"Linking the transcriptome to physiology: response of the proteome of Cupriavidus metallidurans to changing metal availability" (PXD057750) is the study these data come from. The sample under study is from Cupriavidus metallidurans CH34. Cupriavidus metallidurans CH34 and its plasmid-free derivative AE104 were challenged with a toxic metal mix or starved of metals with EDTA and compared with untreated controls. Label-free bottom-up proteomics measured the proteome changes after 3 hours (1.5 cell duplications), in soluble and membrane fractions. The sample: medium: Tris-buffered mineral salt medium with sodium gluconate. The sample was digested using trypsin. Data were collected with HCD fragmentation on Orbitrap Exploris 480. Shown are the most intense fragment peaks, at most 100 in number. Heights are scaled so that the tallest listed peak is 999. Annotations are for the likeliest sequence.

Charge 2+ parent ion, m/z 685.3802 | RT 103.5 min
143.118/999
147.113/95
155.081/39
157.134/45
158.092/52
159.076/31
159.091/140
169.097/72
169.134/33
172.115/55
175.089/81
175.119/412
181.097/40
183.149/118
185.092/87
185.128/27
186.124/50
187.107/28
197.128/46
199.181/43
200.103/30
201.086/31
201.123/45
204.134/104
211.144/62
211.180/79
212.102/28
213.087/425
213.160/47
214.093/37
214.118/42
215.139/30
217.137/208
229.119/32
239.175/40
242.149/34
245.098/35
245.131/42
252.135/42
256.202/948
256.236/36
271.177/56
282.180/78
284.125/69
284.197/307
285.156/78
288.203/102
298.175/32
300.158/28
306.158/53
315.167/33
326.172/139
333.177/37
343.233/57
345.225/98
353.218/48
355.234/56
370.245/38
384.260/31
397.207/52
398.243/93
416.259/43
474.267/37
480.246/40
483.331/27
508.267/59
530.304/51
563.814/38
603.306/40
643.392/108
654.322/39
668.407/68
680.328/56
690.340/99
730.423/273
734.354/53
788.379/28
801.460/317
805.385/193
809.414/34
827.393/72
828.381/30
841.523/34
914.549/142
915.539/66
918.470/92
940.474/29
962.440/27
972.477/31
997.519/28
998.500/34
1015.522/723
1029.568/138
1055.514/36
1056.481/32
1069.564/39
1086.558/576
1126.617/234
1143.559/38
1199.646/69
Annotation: 175.119 is y1 | 288.203 is y2 | 345.225 is y3 | 474.267 is y4 | 603.306 is y5 | 734.354 is y6 | 805.385 is y7 | 918.470 is y8 | 1015.522 is y9 | 508.267 is y9++ | 1086.558 is y10 | 1199.646 is y11 | 284.197 is b2 | 355.234 is b3 | 158.092 is y1-NH3 | 271.177 is y2-NH3 | 997.519 is y9-H2O | 998.500 is y9-NH3 | 143.118 is a1 | 256.202 is a2 | 157.134 is internal IA-CO | 169.097 is internal AP | 183.149 is internal PI-CO | 185.128 is internal IA | 211.144 is internal PI | 282.180 is internal IAP | 300.158 is internal EGL | 353.218 is internal APIA
Proposed sequence: [+57.0215]-LIAPIAMEEGLR
Confidence: 80%
Measured neutral mass: 1368.746 Da